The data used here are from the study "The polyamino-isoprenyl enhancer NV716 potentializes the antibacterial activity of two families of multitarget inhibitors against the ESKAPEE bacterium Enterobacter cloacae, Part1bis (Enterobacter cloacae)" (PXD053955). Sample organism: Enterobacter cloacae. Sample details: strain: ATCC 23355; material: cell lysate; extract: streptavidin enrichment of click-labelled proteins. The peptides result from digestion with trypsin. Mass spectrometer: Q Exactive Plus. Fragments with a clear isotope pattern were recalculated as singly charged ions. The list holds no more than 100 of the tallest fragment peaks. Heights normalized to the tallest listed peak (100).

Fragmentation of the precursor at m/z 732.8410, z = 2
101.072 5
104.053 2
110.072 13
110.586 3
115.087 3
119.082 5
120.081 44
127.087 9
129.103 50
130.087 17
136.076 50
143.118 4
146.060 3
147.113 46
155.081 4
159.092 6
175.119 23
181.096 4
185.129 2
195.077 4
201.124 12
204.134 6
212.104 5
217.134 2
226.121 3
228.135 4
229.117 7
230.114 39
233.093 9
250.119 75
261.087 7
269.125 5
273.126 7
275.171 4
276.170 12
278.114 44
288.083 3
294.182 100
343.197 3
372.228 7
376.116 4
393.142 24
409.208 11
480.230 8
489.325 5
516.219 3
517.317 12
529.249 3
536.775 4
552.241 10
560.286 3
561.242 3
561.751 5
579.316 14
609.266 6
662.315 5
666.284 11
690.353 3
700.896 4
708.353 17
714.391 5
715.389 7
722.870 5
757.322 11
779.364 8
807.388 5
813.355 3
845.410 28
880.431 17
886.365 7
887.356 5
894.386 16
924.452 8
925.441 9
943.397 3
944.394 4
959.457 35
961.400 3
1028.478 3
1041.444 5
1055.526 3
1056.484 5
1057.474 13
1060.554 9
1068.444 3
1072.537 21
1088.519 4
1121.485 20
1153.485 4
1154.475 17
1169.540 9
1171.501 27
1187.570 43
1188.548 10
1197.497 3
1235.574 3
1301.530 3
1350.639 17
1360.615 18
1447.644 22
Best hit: NYDLNHEGIDFK [99%]
Molecular formula: C65H93N17O22; Explained intensity: 64%; Bond coverage: 11 of 11; Protein: Cytosine-specific methyltransferase (HWQ14_02120, A0A7H8UAQ8); Measured neutral mass: 1463.667 Da; Stretches of unproven order: none
Interpreted peaks: 110.072 is H immonium, 120.081 is F immonium, 129.103 is y1-H2O, 130.087 is y1-NH3, 136.076 is Y immonium, 147.113 is y1, 201.124 is internal DL-CO, 228.135 is internal LN, 229.117 is internal DL, 250.119 is a2, 261.087 is b2-NH3, 276.170 is y2-H2O, 278.114 is b2, 294.182 is y2, 376.116 is b3-NH3, 393.142 is b3, 409.208 is y3, 480.230 is y8++, 536.775 is y9++, 579.316 is y5, 690.353 is y6-H2O, 708.353 is y6, 757.322 is b6, 845.410 is y7, 886.365 is b7, 943.397 is b8, 959.457 is y8, 1028.478 is a9, 1055.526 is y9-NH3, 1056.484 is b9, 1072.537 is y9, 1153.485 is b10-H2O, 1154.475 is b10-NH3, 1169.540 is y10-H2O, 1171.501 is b10, 1187.570 is y10, 1301.530 is b11-NH3, 1350.639 is y11